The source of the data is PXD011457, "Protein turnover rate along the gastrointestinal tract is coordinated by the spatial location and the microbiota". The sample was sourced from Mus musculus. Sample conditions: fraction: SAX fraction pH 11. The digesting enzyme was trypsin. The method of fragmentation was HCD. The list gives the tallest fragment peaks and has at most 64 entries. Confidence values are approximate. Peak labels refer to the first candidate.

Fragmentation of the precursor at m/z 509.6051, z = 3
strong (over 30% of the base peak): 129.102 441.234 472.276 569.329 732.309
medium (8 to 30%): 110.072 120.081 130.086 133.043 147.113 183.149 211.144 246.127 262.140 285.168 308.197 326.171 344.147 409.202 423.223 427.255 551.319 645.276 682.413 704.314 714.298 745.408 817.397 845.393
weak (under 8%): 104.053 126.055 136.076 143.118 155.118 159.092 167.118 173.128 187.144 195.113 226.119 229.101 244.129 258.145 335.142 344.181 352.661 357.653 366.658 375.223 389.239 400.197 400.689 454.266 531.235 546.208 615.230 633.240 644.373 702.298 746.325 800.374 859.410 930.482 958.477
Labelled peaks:
y1 +K: 147.113
y2 +D: 262.140
y3 +L: 375.223
y4 +P: 472.276
y5 +P: 569.329
y5 2+: 285.168
y6 +L: 682.413
b4: 531.235
b5 +N: 645.276
b6 +S: 732.309
b6 2+: 366.658
b7 +I: 845.393
b8 +L: 958.477
y1-H2O: 129.102
y1-NH3: 130.086
y2-H2O: 244.129
y4-H2O: 454.266
y5-H2O: 551.319
b6-H2O: 714.298
b6-H2O 2+: 357.653
a6: 704.314
a7: 817.397
a8: 930.482
PP-CO internal: 167.118
LP-CO internal: 183.149
PP internal: 195.113
LP internal: 211.144
LPP internal: 308.197
PLD internal: 326.171
PPLD internal: 423.223
C(+57.02)RDN internal: 546.208
imm. C(cam): 133.043
Peptide: VC(+57.02)RDNSILPPLDK (0.99)
Protein match: Tight junction protein 1 (Tjp1, P39447)
Protein's organism: Mus musculus
Precursor neutral mass: 1525.793 Da
Stretches of unproven order: V1-D4